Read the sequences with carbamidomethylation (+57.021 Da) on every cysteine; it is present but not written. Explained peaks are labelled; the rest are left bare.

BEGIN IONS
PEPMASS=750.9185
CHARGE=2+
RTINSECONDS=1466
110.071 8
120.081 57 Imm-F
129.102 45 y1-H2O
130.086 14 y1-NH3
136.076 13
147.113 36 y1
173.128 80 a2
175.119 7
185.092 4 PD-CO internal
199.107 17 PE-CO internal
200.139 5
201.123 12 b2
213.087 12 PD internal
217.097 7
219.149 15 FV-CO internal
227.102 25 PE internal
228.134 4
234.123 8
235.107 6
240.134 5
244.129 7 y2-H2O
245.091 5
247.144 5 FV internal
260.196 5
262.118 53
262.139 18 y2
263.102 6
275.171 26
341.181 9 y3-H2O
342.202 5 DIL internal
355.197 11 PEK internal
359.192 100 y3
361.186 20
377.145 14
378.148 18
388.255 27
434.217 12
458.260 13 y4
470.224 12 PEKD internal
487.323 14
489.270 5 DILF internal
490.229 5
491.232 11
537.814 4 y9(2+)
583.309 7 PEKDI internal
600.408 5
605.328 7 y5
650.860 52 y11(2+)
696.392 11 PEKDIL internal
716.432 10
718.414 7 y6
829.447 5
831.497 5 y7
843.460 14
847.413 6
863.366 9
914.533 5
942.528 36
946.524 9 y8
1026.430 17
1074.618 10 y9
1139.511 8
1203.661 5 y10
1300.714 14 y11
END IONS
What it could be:
  SIPEKDILFVPDK - 99%
Theoretical neutral mass: 1499.8235 Da
Mass error: -0.7 ppm
Matched intensity: 62%
Backbone bonds with an ion: 11 of 12
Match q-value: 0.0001
Protein: Quinolinate synthase (nadA, A3DHX9)
Position in protein: 139-151
Species: Acetivibrio thermocellus
Order not fixed by the main ion series: S1-I2

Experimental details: Sample conditions: organism: SEM1b microbial consortium (Ruminiclostridium thermocellum, Coprothermobacter proteolyticus, Methanothermobacter thermautotrophicus and others); material: cells from culture; medium: spruce cellulose medium; time: 13 h. Protease used: trypsin. Peptides were fragmented with HCD and the spectra were recorded on Q Exactive.